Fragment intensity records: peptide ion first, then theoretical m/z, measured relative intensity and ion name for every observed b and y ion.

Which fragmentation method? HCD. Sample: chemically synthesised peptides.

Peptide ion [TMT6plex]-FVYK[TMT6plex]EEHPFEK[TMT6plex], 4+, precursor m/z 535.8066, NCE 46
375.223 Th, 0.04 "y4^2+" / 376.276 Th, 0.62 "y1" / 377.239 Th, 0.41 "b1" / 464.596 Th, 0.01 "b7^3+" / 476.307 Th, 0.38 "b2"
498.818 Th, 0.30 "b4^2+" / 505.318 Th, 0.90 "y2" / 563.339 Th, 0.50 "b5^2+" / 627.860 Th, 0.40 "b6^2+" / 639.370 Th, 0.17 "b3"
652.387 Th, 1.00 "y3" / 696.390 Th, 0.05 "b7^2+" / 749.440 Th, 0.38 "y4" / 751.424 Th, 0.06 "y8^2+" / 996.628 Th, 0.03 "b4"
1125.671 Th, 0.04 "b5" / 1254.714 Th, 0.02 "b6"

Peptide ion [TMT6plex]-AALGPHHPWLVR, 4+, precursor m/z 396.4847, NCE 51
175.119 Th, 0.34 "y1" / 274.187 Th, 0.09 "y2" / 301.207 Th, 1.00 "b1" / 372.244 Th, 0.72 "b2" / 387.271 Th, 0.12 "y3"
485.328 Th, 0.13 "b3" / 542.350 Th, 0.19 "b4" / 573.351 Th, 0.08 "y4" / 670.404 Th, 0.07 "y5"

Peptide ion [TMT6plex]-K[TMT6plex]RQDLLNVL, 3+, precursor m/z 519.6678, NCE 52
132.102 Th, 0.12 "y1" / 231.170 Th, 0.04 "y2" / 294.218 Th, 0.03 "b1^2+" / 372.268 Th, 0.11 "b2^2+" / 436.298 Th, 0.05 "b3^2+"
493.811 Th, 1.00 "b4^2+" / 550.353 Th, 0.09 "b5^2+" / 571.381 Th, 0.01 "y5" / 606.895 Th, 0.02 "b6^2+" / 663.917 Th, 0.02 "b7^2+"
814.467 Th, 0.06 "y7" / 970.568 Th, 0.02 "y8" / 986.615 Th, 0.02 "b4"